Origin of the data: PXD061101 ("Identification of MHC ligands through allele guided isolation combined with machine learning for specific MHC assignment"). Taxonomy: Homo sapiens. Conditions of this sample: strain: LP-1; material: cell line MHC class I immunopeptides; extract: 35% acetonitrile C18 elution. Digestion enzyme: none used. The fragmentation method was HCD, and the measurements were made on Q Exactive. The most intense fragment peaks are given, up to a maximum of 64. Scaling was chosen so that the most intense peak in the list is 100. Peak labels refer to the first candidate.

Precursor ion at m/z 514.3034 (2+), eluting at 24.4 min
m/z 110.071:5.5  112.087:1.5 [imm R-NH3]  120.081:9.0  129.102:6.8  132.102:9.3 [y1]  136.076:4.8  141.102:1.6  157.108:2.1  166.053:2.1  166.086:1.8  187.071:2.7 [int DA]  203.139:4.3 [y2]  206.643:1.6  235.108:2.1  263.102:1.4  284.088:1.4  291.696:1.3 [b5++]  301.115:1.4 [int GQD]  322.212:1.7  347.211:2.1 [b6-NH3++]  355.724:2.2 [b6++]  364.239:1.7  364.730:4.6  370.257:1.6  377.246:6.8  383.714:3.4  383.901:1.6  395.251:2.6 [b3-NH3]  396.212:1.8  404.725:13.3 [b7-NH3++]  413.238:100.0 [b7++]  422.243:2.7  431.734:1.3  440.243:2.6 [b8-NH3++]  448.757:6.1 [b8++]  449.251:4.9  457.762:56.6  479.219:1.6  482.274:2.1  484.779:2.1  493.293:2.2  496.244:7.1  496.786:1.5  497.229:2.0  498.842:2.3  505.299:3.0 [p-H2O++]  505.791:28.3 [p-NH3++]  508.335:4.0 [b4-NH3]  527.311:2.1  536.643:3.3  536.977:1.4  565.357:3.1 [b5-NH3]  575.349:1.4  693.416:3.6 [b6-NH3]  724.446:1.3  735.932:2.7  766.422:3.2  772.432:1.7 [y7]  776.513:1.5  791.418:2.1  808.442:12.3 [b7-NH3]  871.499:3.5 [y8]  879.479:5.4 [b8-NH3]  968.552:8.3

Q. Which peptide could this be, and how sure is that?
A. RVRLGQDAL
Chance of being right: 99%
Alternative assignments: none in contention

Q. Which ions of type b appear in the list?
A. b5, b6, b7 and b8.